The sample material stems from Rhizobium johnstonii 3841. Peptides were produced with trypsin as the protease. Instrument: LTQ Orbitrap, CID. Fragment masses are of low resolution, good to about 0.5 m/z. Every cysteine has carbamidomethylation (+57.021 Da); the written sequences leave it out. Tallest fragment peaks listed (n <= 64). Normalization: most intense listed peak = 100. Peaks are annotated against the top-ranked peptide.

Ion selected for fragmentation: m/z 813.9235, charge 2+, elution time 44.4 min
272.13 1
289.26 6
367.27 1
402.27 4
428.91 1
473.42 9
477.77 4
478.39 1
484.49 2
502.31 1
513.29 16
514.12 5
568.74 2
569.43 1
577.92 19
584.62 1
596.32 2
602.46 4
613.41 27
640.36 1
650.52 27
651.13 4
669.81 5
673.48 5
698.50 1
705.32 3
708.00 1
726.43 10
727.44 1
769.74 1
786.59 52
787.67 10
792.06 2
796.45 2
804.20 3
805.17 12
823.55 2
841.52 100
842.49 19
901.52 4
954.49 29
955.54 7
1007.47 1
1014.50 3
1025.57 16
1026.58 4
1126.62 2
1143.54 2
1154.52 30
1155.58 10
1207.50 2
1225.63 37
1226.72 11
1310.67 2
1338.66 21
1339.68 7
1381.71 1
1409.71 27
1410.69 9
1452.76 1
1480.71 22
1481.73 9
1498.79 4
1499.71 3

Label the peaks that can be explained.
289.26 → y3
402.27 → y4
473.42 → y5
477.77 → b8^2
484.49 → b4
513.29 → b9^2
577.92 → b10^2
596.32 → b5-NH3
602.46 → y6
613.41 → b5
650.52 → y12^2
673.48 → y7
726.43 → b6
727.44 → b6 iso1
786.59 → y8
787.67 → y8 iso1
805.17 → precursor-H2O^2
841.52 → b7
842.49 → b7 iso1
901.52 → y9
954.49 → b8
955.54 → b8 iso1
1014.50 → y10
1025.57 → b9
1026.58 → b9 iso1
1143.54 → y11
1154.52 → b10
1155.58 → b10 iso1
1225.63 → b11
1226.72 → b11 iso1
1310.67 → a12
1338.66 → b12
1339.68 → b12 iso1
1409.71 → b13
1410.69 → b13 iso1
1480.71 → b14
1481.73 → b14 iso1
1498.79 → y14-NH3
1499.71 → y14-NH3 iso1

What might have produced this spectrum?
(-17.03)-QTDRELDLAEALAAK (0.99)

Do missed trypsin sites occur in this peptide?
1, after R4.

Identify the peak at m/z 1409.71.
The m/z 1409.71 peak is b13, meaning the first 13 residues (QTDRELDLAEALA), charge 1+.